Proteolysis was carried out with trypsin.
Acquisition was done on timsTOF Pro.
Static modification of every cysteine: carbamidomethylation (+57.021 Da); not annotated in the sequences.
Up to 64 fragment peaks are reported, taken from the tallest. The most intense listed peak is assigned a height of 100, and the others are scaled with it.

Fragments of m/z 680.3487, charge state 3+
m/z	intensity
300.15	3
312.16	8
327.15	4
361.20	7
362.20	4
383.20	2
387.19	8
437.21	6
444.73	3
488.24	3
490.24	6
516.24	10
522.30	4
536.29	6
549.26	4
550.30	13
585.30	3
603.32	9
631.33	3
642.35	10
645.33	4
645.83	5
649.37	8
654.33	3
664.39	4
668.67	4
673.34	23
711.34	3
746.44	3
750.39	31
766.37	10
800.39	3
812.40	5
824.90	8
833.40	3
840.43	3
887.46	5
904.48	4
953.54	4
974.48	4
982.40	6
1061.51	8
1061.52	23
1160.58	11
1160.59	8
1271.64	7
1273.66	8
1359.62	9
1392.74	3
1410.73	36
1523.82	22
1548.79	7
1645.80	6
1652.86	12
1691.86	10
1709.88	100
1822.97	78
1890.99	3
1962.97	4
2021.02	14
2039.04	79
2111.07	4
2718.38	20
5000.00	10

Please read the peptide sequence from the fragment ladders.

Precursor neutral mass is 2038.024 Da (m/z 680.3487, charge state 3+).

y series | from C-terminus | start H2O + H+ (19.018):
y2 361.20: +342.18 = possibly R + W
y3 490.24: +129.04 = E
y4 603.32: +113.08 = L/I
y5 750.39: +147.07 = F
y6 887.46: +137.07 = H
y7 974.48: +87.02 = S
y8 1061.51: +87.03 = S
y9 1160.58: +99.07 = V
y10 1273.66: +113.08 = L/I
y11 1410.73: +137.07 = H
y12 1523.82: +113.09 = L/I
y13 1652.86: +129.04 = E
y14 1709.88: +57.02 = G
y15 1822.97: +113.09 = L/I
Spacing between the final y ion and MH+: 216.06 = possibly D + T, or E + S

b-ion series, N-terminus onward, starting at 1.007 (a proton):
b? 387.19: +386.18 = an unread stretch
b? 516.24: +129.05 = E
b? 766.37: +250.13 = possibly H + L/I

Putting the steps together: <216.06>LGELHLVSSHFLE<342.18>. This is not a full sequence. Any L could be I.

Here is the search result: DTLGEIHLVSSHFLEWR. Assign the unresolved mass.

216.06: DT, 216.075 by calculation
342.18: WR, 342.180 by calculation
Whole peptide: calculated 2038.027 Da, measured 2038.024.

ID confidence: almost certain, 99%
Fragment matches:
312.16 b(3)-18
361.20 y(2)
387.19 b(4)
437.21 int. GEIH
488.24 a(5)
490.24 y(3)
516.24 b(5)
603.32 y(4)
645.33 b(12)^2
645.83 b(12)^2 M+1
750.39 y(5)
766.37 b(7)
887.46 y(6)
974.48 y(7)
1061.51 y(8)
1160.58 y(9)
1271.64 b(12)-18
1273.66 y(10)
1392.74 y(11)-18
1410.73 y(11)
1523.82 y(12)
1652.86 y(13)
1691.86 y(14)-18
1709.88 y(14)
1822.97 y(15)
2039.04 parent